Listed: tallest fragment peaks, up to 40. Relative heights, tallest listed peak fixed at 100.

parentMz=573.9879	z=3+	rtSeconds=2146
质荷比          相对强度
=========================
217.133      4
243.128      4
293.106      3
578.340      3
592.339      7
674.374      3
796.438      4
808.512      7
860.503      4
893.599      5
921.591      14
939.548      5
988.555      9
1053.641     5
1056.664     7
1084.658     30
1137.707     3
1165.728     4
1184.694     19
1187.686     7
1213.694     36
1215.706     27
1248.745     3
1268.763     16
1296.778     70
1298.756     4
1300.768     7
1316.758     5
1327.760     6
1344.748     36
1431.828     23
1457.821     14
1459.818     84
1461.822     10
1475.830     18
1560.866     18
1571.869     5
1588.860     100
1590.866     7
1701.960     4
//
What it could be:
1) MLMPKKNRIAIYEL | good
Modifications: none; Bonds covered: 4 of 13; Protein: Small ribosomal subunit protein eS10 (RPS10, P46783); Species: Homo sapiens
Fragment assignments: 1588.860 is b13+; 1459.818 is b12+; 1431.828 is a12+; 1560.866 is a13+; 1475.830 is y12+; 1457.821 is y12-H2O+; 592.339 is b10++; 1327.760 is y11-NH3+; 217.133 is a2+; 243.128 is y2-H2O+; 293.106 is internal YE

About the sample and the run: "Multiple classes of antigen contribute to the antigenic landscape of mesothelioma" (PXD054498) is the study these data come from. Biological source: Homo sapiens. Protease digestion: not performed. Measurements were performed with Bruker Daltonics timsTOF series as the instrument.